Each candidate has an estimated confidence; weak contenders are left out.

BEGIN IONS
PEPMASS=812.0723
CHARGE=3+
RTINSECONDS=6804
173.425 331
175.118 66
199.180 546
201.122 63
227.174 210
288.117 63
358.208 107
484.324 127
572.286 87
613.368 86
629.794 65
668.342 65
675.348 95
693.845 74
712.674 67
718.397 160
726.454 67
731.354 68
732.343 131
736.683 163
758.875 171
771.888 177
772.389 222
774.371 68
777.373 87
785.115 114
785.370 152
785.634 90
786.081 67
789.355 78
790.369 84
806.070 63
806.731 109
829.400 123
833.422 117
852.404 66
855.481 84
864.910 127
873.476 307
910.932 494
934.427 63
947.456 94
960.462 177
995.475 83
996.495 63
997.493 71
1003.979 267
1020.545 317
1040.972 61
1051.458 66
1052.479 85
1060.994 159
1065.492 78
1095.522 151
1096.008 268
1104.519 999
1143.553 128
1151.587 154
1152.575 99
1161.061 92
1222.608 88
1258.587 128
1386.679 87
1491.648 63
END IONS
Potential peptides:
* LLSNSVYDGVKDFYDGRFPGGK	99%
Mods: none; Monoisotopic mass: 2433.1965 Da; Bond coverage: 15 of 21; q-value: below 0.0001; Protein match: BMP family ABC transporter substrate-binding protein (WMQ36_22430, A0ABV1DCK1); Position in protein: 305-326; Precursor neutral mass: 2433.195 Da
Fragment matches: 1104.519 y20²⁺, 199.180 a2, 910.932 y16²⁺, 1096.008 y20-NH3²⁺, 1003.979 y18²⁺, 772.389 y14²⁺ 13C, 227.174 b2, 771.888 y14²⁺, 960.462 y17²⁺, 736.683 y20³⁺, 718.397 y7, 1060.994 y19²⁺, 1095.522 y20-H2O²⁺, 1143.553 y10, 1258.587 y11, 829.400 y15²⁺, 833.422 y8, 358.208 y4, 1161.061 y21²⁺, 572.286 y10²⁺, 1386.679 y12, 1052.479 y19-NH3²⁺, 995.475 y18-NH3²⁺, 693.845 y12²⁺, 997.493 y9 13C, 774.371 y21³⁺, 629.794 y11²⁺, 806.070 p-H2O³⁺, 996.495 y9, 201.122 int(LS)

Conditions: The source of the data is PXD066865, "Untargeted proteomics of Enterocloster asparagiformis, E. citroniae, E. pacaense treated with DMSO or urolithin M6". Study of urolithin metabolism by gut Enterocloster species. Cultures of E. asparagiformis, E. citroniae and E. pacaense were treated with urolithin M6 or DMSO vehicle, and untargeted proteomics was used to find proteins induced by the urolithin, leading to a 10-hydroxy urolithin dehydroxylase operon (uxd). Experimental condition: material: cell lysate; treatment: vehicle (DMSO); time: 4 h. The proteins underwent trypsin digestion. Acquisition was done on Orbitrap Fusion.